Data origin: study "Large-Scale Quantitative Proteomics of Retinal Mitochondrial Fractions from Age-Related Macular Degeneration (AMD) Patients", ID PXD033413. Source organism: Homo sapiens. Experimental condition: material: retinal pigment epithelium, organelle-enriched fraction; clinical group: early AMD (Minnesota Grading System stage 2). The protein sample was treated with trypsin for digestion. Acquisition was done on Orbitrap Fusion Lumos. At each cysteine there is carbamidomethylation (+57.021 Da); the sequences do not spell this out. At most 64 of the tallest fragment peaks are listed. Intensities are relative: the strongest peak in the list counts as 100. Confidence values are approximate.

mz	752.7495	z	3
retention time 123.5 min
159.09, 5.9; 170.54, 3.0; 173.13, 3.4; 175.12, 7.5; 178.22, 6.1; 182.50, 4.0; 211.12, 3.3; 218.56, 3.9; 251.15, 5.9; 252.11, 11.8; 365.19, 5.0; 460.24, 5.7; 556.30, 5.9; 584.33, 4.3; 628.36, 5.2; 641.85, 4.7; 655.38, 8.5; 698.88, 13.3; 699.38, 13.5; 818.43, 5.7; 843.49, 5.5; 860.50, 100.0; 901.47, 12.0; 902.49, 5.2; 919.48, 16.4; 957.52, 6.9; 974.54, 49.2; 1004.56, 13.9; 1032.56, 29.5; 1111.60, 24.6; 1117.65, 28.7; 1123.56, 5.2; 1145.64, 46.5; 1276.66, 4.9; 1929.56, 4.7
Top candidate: ARWGLAYTLLHNPTLQVFR
Confidence in the match: probable
Elemental formula: C106H162N30O25 | Backbone bonds with an ion: 8 of 18 | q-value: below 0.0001 | Species: Homo sapiens | Order taken from the database: A1-L5, A6-Y7, P13-F18
Annotation:
159.09, 5.9 (imm. W); 170.54, 3.0 (unknown); 173.13, 3.4 (unknown); 175.12, 7.5 (y_1); 178.22, 6.1 (unknown); 182.50, 4.0 (unknown); 211.12, 3.3 (b_2-NH3); 218.56, 3.9 (unknown); 251.15, 5.9 (internal LH); 252.11, 11.8 (internal HN); 365.19, 5.0 (internal LHN); 460.24, 5.7 (b_8^2+); 556.30, 5.9 (y_9^2+); 584.33, 4.3 (b_5); 628.36, 5.2 (unknown); 641.85, 4.7 (b_11^2+); 655.38, 8.5 (unknown); 698.88, 13.3 (b_12^2+); 699.38, 13.5 (b_12^2+ 13C); 818.43, 5.7 (b_7); 843.49, 5.5 (unknown); 860.50, 100.0 (y_7); 901.47, 12.0 (b_8-H2O); 902.49, 5.2 (unknown); 919.48, 16.4 (b_8); 957.52, 6.9 (y_8-NH3); 974.54, 49.2 (y_8); 1004.56, 13.9 (a_9); 1032.56, 29.5 (b_9); 1111.60, 24.6 (y_9); 1117.65, 28.7 (a_10); 1123.56, 5.2 (unknown); 1145.64, 46.5 (b_10); 1276.66, 4.9 (unknown); 1929.56, 4.7 (unknown)